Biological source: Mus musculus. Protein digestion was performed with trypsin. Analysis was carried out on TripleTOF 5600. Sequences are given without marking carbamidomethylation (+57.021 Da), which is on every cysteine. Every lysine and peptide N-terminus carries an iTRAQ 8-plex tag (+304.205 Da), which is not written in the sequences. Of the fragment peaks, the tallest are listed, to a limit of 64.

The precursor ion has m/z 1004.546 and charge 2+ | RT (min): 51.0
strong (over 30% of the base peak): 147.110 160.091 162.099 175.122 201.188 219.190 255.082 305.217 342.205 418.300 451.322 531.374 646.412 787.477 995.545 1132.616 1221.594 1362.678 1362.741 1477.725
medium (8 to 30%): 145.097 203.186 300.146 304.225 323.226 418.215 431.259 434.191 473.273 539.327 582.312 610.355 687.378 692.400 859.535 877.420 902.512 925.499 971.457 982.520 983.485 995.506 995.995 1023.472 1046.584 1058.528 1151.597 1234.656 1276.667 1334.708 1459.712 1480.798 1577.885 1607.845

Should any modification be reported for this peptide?
Nope.

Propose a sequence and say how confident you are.
LLDTEETDLMLAALR (0.99)

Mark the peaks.
b1 (418.30) | y7 (787.48) | y1 (175.12) | y13 (1477.73) | y12 (1362.68) | b3 (646.41) | b2 (531.37) | b8 (1221.59) | p-H2O^2+ (995.55) | y10 (1132.62) | y8 (902.51) | b9 (1334.71) | y13-H2O (1459.71)

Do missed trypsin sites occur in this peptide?
None.